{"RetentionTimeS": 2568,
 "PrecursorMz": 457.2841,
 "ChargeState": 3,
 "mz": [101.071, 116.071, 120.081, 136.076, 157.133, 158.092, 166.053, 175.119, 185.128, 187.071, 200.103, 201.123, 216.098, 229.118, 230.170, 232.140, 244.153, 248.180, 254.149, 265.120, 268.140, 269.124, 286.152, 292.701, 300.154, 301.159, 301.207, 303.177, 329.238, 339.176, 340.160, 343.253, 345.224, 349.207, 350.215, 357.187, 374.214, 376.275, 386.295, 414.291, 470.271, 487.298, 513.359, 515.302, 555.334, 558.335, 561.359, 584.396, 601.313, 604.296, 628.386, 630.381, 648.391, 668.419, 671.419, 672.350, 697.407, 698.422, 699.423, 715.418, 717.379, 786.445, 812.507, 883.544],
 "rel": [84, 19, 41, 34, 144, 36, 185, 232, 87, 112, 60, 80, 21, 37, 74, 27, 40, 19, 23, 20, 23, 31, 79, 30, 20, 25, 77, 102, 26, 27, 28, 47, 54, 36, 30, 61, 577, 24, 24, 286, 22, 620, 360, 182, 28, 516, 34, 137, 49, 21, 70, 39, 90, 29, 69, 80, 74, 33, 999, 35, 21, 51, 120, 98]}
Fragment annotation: 175.119 is y1 +R, 303.177 is y2 +Q, 374.214 is y3 +A, 487.298 is y4 +I, 244.153 is y4²⁺, 558.335 is y5 +A, 671.419 is y6 +L, 786.445 is y7 +D, 301.207 is b1 +[TMT6plex]-A, 414.291 is b2 +L, 513.359 is b3 +V, 584.396 is b4 +A, 699.423 is b5 +D, 812.507 is b6 +L, 883.544 is b7 +A, 158.092 is y1-NH3, 286.152 is y2-NH3, 357.187 is y3-NH3, 470.271 is y4-NH3, 386.295 is a2, 157.133 is int. LA-CO, 185.128 is int. LA, 187.071 is int. AD, 200.103 is int. AQ, 201.123 is int. DL-CO, 229.118 is int. DL, 300.154 is int. ADL, 101.071 is imm. Q, 230.170 is intact tag
Peptide: [TMT6plex]-ALVADLAIAQR
Est. probability: 0.99
Calculated monoisotopic mass: 1368.8292 Da
Matched intensity: 77%
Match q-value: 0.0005
Precursor neutral mass: 1368.830 Da
Residues whose order the peaks leave open: none

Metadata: The sample was prepared from Oceanidesulfovibrio marinus. Recorded for this sample: run type: fraction series; strain: CS1; material: cells. The proteins had been digested by trypsin. Spectra were acquired by HCD fragmentation; the instrument was Q Exactive Plus.